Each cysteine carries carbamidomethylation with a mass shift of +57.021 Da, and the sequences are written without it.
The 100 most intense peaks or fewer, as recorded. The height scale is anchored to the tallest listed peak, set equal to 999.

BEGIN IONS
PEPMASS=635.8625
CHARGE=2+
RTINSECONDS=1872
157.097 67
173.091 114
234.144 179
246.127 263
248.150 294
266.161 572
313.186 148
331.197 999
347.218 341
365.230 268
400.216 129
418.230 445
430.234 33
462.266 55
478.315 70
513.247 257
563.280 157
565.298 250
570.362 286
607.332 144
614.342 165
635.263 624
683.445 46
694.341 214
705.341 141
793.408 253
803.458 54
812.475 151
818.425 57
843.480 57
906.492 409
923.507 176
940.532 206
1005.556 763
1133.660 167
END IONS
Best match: HKVLVEFSPSK (99%)
PTMs: none
Cleavages seen: 9 of 10
Neutral mass: 1269.710 Da
Fragment ions: 234.144 [y(2)], 331.197 [y(3)], 418.230 [y(4)], 565.298 [y(5)], 694.341 [y(6)], 793.408 [y(7)], 906.492 [y(8)], 1005.556 [y(9)], 1133.660 [y(10)], 266.161 [b(2)], 365.230 [b(3)], 478.315 [b(4)], 940.532 [b(8)], 313.186 [y(3)-H2O], 400.216 [y(4)-H2O], 248.150 [b(2)-H2O], 347.218 [b(3)-H2O], 923.507 [b(8)-NH3]

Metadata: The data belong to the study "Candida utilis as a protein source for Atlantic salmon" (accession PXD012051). Taxon: Salmo salar. Experimental condition: material: blood plasma. The digest was prepared with trypsin. The instrument in this experiment was Q Exactive.